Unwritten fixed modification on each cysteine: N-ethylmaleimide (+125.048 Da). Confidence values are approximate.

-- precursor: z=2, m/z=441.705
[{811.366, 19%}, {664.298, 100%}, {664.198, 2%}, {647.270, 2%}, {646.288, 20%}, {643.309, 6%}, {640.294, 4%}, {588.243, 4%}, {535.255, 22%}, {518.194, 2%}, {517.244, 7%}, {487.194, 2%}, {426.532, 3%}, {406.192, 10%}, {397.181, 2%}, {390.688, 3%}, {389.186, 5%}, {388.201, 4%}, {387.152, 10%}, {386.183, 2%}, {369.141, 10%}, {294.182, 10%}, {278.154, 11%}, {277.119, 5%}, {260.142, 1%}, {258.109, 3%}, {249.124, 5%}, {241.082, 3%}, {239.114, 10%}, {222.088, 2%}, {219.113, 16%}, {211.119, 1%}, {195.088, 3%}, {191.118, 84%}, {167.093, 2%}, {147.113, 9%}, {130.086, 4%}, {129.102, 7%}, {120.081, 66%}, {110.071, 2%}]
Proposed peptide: AFEEQMK (prob. 99%)
Modifications: none | Molecular formula: C38H59N9O13S | Explained intensity: 86% | Observed mass: 881.395 Da
Peak assignments:
  120.081 imm F
  129.102 y1-H2O
  130.086 y1-NH3
  147.113 y1
  191.118 a2
  219.113 b2
  249.124 int. FE-CO
  258.109 int. EQ
  260.142 y2-H2O
  277.119 int. FE
  278.154 y2
  369.141 int. EEQ-H2O
  387.152 int. EEQ
  388.201 y3-H2O
  389.186 y3-NH3
  397.181 y6-H2O++
  517.244 y4-H2O
  518.194 int. EEQM
  535.255 y4
  646.288 y5-H2O
  647.270 y5-NH3
  664.298 y5
  811.366 y6

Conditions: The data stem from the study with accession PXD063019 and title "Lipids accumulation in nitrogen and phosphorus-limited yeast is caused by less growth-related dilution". Species listed for the study: Yarrowia lipolytica and Rhodotorula toruloides. Enzyme: trypsin. Fragmented using HCD.